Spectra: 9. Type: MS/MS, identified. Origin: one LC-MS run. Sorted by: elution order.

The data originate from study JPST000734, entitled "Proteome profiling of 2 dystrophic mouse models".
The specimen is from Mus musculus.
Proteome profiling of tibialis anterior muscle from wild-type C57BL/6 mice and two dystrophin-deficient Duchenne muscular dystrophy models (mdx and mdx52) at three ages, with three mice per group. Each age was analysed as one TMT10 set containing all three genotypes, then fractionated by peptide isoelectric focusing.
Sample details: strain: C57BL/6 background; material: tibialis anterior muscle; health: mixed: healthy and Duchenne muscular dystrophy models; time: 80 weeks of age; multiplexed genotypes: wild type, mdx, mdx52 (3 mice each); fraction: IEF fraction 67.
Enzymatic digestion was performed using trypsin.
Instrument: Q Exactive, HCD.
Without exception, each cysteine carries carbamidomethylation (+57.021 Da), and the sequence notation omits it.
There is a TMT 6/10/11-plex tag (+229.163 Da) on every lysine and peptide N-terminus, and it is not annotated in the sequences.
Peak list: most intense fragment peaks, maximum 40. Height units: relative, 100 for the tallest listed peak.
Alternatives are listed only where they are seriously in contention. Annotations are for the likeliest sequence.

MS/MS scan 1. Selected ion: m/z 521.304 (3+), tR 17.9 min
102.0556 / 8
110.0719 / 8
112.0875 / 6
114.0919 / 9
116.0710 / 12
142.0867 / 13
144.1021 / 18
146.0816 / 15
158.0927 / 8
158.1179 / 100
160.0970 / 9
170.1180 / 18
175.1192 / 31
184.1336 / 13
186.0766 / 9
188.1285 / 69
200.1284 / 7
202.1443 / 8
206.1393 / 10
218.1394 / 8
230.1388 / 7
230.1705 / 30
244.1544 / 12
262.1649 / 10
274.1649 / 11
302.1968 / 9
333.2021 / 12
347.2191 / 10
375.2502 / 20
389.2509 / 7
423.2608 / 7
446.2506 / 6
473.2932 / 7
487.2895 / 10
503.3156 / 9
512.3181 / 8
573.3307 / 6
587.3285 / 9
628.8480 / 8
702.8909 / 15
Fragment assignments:
175.12	y(1)
389.25	y(3)
423.26	b(3)^2
487.29	b(4)^2
587.33	b(6)^2
158.09	y(1)-17
628.85	b(7)-18^2
102.06	imm E
112.09	imm R-17
230.17	intact tag
Peptide matches:
#1 KEEQAETLR: 0.90

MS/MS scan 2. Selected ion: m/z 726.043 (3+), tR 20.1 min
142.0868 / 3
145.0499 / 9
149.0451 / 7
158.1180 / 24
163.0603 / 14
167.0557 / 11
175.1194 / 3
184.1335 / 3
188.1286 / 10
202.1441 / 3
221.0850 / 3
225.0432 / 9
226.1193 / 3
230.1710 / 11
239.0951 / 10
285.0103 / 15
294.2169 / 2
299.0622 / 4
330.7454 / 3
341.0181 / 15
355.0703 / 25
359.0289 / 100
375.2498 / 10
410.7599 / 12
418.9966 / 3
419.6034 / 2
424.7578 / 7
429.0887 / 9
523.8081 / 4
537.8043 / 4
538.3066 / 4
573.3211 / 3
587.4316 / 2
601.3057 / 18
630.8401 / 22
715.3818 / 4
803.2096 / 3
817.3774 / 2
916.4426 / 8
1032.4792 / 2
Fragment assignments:
175.12	y(1)
601.31	y(5)
817.38	y(7)
916.44	y(8)
587.43	b(1)
294.22	b(1)^2
424.76	b(3)^2
537.80	b(5)^2
573.32	b(6)^2
630.84	b(7)^2
715.38	b(9)-17^2
230.17	intact tag
538.31	b(5)^2 M+1
Peptide matches:
#1 KTCPEADVSEPQNSR: 0.99

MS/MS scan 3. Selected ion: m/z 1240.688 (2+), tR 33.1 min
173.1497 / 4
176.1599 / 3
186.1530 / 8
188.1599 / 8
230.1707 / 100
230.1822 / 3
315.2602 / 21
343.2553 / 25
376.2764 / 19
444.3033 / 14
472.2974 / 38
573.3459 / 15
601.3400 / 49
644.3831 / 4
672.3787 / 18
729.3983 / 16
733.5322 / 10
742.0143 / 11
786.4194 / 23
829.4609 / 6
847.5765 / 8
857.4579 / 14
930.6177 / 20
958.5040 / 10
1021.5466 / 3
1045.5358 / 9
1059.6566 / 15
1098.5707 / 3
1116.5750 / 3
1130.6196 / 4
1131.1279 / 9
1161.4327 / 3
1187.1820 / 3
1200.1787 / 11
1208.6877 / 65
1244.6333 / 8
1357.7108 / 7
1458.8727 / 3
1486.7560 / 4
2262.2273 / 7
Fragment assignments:
376.28	y(1)
733.53	y(2)
847.58	y(3)
343.26	b(1)
472.30	b(2)
601.34	b(3)
672.38	b(4)
729.40	b(5)
786.42	b(6)
857.46	b(7)
958.50	b(8)
1045.54	b(9)
1116.58	b(10)
1244.63	b(11)
1357.71	b(12)
1486.76	b(13)
930.62	y(4)-64
1059.66	y(5)-64
1458.87	y(9)-64
1098.57	b(10)-18
315.26	a(1)
444.30	a(2)
573.35	a(3)
644.38	a(4)
829.46	a(7)
1208.69	precursor-64^2
230.17	intact tag
Peptide matches:
#1 LEEAGGATSAQIEM(+15.99)NKK: 0.99

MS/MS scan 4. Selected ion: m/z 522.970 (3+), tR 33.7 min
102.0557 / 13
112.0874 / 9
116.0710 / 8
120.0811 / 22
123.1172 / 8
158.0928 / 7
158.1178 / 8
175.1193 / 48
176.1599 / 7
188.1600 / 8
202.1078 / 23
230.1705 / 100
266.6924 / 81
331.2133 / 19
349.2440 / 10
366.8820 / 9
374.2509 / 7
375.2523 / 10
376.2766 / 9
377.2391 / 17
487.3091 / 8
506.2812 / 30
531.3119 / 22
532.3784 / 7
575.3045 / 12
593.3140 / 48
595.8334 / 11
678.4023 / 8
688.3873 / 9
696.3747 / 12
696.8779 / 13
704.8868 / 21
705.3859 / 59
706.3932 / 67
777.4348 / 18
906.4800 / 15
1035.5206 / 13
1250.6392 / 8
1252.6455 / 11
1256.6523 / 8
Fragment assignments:
175.12	y(1)
532.38	y(2)
266.69	y(2)^2
331.21	y(3)^2
531.31	y(7)^2
595.83	y(8)^2
377.24	b(1)
506.28	b(2)
593.31	b(3)
706.39	b(4)
777.43	b(5)
906.48	b(6)
1035.52	b(7)
158.09	y(1)-17
575.30	b(3)-18
688.39	b(4)-18
349.24	a(1)
678.40	a(4)
487.31	int. EK
102.06	imm E
112.09	imm R-17
120.08	imm F
230.17	intact tag
Peptide matches:
#1 FESLAEEKR: 0.99

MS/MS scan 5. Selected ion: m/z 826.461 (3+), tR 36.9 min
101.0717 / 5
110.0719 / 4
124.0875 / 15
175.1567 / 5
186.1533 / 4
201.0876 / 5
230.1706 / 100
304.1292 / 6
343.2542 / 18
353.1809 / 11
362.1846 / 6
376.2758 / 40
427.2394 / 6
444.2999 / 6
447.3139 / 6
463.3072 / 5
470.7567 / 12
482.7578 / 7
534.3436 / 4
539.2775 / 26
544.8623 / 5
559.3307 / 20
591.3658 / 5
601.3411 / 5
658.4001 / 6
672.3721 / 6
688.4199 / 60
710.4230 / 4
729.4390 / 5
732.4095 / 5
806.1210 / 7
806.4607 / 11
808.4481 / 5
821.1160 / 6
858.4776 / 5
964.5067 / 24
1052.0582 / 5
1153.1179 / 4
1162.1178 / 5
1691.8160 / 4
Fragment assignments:
376.28	y(1)
544.86	y(5)^2
343.25	b(1)
444.30	b(2)
559.33	b(3)
658.40	b(4)
729.44	b(5)
858.48	b(6)
101.07	imm Q
230.17	intact tag
Peptide matches:
#1 LTDVAEECQNNQLKK: 0.99

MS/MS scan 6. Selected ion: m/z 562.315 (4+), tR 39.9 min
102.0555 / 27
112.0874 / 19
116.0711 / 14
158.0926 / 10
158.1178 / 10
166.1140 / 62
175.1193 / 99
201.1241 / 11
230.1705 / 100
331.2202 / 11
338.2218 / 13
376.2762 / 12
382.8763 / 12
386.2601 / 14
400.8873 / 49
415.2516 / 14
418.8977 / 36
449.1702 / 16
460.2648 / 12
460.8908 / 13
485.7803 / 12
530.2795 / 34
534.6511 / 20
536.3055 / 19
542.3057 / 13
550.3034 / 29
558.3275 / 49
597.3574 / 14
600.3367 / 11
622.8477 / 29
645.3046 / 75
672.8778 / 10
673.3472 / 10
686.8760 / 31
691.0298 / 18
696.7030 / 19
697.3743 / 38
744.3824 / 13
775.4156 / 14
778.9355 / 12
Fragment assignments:
175.12	y(1)
331.22	y(2)
166.11	y(2)^2
460.26	y(3)
534.65	y(11)^3
415.25	b(2)
530.28	b(3)
645.30	b(4)
558.33	b(6)^2
622.85	b(7)^2
686.88	b(8)^2
778.94	b(10)^2
158.09	y(1)-17
542.31	y(4)-17
673.35	y(5)-17
744.38	y(6)-17
102.06	imm E
112.09	imm R-17
230.17	intact tag
Peptide matches:
#1 GQDDLKEQLAMVERR: 0.99

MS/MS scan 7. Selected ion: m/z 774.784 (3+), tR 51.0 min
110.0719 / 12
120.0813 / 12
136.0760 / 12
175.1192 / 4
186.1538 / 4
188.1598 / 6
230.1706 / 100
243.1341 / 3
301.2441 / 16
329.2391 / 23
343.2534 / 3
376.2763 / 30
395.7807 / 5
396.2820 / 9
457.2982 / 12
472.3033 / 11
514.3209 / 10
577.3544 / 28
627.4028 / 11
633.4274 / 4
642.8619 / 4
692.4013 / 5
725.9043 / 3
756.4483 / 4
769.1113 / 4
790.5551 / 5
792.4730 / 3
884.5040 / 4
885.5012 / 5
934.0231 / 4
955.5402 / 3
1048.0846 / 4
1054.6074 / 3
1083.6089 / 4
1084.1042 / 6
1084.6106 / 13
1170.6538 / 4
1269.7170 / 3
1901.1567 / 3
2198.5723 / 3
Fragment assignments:
376.28	y(1)
790.56	y(3)
395.78	y(3)^2
577.35	y(6)^2
329.24	b(1)
457.30	b(2)
514.32	b(3)
627.40	b(4)
756.45	b(5)
884.50	b(6)
955.54	b(7)
1054.61	b(8)
301.24	a(1)
769.11	precursor-17^3
243.13	int. LE
120.08	imm F
230.17	intact tag
Peptide matches:
#1 VQGLEQAVDSFEGKK: 0.99

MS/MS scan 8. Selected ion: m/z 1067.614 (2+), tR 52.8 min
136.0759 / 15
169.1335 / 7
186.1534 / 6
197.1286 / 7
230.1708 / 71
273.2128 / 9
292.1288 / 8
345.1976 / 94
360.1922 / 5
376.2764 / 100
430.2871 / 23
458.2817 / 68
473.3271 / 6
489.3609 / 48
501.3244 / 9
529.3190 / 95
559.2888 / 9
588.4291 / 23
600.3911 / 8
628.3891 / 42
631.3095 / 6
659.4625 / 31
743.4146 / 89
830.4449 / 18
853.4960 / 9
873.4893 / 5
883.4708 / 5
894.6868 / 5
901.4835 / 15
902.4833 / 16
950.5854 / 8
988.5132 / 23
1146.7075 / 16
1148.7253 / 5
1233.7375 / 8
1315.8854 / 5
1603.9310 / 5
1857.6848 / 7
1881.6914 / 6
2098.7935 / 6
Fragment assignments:
376.28	y(1)
489.36	y(2)
588.43	y(3)
659.46	y(4)
950.59	y(6)
1146.71	y(8)
1233.74	y(9)
345.20	b(1)
458.28	b(2)
529.32	b(3)
628.39	b(4)
743.41	b(5)
830.44	b(6)
901.48	b(7)
988.51	b(8)
883.47	b(7)-18
430.29	a(2)
501.32	a(3)
600.39	a(4)
873.49	a(7)
169.13	int. PV-28
197.13	int. PV
292.13	int. YQ
360.19	int. PVY
559.29	int. PVYQA
136.08	imm Y
230.17	intact tag
902.48	b(7) M+1
Peptide matches:
#1 DLAVDSASPVYQAVIK: 0.99

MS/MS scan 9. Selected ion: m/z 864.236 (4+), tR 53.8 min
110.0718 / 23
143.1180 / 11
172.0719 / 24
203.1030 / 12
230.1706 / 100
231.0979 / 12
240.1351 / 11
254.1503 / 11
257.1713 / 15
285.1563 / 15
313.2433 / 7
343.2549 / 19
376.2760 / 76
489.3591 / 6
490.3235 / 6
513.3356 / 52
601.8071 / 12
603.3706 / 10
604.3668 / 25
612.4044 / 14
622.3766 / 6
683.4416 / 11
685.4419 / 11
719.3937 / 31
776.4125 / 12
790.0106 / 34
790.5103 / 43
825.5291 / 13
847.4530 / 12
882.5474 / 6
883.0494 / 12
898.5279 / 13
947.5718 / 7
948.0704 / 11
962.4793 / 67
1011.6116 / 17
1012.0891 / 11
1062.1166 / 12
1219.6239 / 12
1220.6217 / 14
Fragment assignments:
376.28	y(1)
513.34	y(2)
257.17	y(2)^2
612.40	y(3)
683.44	y(4)
898.53	y(6)
1011.61	y(7)
790.01	y(10)^2
825.53	y(11)^2
882.55	y(12)^2
1062.12	y(15)^2
343.25	b(1)
490.32	b(2)
604.37	b(3)
172.07	int. NG
203.10	int. TE-28
231.10	int. TE
110.07	imm H
230.17	intact tag
790.51	y(10)^2 M+1
883.05	y(12)^2 M+1
Peptide matches:
#1 IFNNGADLSGITEENAPLKLSQAVHK: 0.90